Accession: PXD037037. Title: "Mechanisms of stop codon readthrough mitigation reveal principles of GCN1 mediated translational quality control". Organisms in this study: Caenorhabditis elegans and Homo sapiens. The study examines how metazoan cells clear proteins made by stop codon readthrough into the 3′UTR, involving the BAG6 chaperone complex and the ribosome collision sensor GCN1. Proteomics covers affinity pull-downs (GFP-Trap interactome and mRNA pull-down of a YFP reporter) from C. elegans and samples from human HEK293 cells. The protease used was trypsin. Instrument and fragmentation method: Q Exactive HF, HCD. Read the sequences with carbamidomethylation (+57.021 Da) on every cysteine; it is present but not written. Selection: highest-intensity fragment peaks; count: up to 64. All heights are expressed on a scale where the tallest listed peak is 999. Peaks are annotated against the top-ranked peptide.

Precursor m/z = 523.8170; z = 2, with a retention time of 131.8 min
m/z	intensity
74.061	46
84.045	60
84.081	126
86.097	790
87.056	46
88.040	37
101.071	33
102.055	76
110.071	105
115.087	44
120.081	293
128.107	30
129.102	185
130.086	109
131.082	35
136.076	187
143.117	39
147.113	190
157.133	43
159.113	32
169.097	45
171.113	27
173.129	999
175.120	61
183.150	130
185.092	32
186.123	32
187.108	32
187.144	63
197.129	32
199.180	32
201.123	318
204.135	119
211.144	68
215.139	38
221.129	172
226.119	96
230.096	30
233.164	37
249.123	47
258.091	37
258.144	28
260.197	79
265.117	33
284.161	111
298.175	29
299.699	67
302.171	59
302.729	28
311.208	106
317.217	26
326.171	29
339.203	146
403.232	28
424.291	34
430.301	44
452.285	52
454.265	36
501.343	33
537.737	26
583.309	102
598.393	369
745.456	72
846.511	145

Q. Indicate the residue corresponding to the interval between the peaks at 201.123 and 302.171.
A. They sit 101.048 apart, and that matches threonine (T) (residue mass 101.048).

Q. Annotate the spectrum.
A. 147.113 (y1 +K); 260.197 (y2 +L); 430.301 (y4 +GI); 501.343 (y5 +A); 598.393 (y6 +P); 299.699 (y6^2+); 745.456 (y7 +F); 846.511 (y8 +T); 201.123 (b2 +SI); 302.171 (b3 +T); 129.102 (y1-H2O); 130.086 (y1-NH3); 284.161 (b3-H2O); 173.129 (a2); 143.117 (int(GI-CO)); 169.097 (int(PA)); 171.113 (int(GI)); 187.144 (int(IT-CO)); 197.129 (int(IT-H2O)); 215.139 (int(IT)); 221.129 (int(TF-CO)); 226.119 (int(PAG)); 249.123 (int(TF)); 339.203 (int(PAGI)); 452.285 (int(PAGIL)); 74.061 (imm T); 84.081 (imm K-NH3); 86.097 (imm L/I); 120.081 (imm F)

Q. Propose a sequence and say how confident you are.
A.
- SITFPAGILK (99%)

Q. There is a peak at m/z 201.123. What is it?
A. At m/z 201.123 the ion is b2, which denotes the first 2 residues (SI), charge 1+.

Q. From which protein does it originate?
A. Peptidase_M13_N domain-containing protein (nep-17, O45569, Caenorhabditis elegans), residues 628 to 637.